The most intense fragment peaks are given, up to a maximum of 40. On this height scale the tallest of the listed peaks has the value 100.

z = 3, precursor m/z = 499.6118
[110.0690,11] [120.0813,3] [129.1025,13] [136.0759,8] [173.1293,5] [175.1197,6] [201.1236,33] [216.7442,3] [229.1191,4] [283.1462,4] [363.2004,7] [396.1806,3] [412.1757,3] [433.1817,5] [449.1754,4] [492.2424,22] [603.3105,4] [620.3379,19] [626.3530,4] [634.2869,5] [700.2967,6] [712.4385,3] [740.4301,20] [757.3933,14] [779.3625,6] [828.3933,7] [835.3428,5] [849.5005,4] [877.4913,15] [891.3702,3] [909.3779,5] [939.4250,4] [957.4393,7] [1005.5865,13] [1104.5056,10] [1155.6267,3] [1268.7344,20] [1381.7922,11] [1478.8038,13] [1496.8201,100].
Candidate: DIIRLEHKETSR
Confidence in the match: 0.99
Molecular formula: C63H109N21O21
Calculated monoisotopic mass: 1495.8107 Da
Backbone bonds with an ion: 8 of 11
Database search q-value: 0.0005
Taxon: Homo sapiens
Neutral mass: 1495.814 Da
Order not fixed by the main ion series: R4-E6, T10-S11
Fragment matches: 175.1197 [y1] | 363.2004 [y3] | 492.2424 [y4] | 620.3379 [y5] | 757.3933 [y6] | 1155.6267 [y9] | 1381.7922 [y11] | 229.1191 [b2] | 740.4301 [b6] | 877.4913 [b7] | 1005.5865 [b8] | 603.3105 [y5-NH3] | 201.1236 [a2] | 712.4385 [a6] | 849.5005 [a7] | 1496.8201 [prec]

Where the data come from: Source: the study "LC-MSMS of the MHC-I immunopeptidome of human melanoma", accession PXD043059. The analysed material came from Homo sapiens. Was there a digestion step? No, the peptides were measured without protease treatment. The experiment used orbitrap as its mass spectrometer.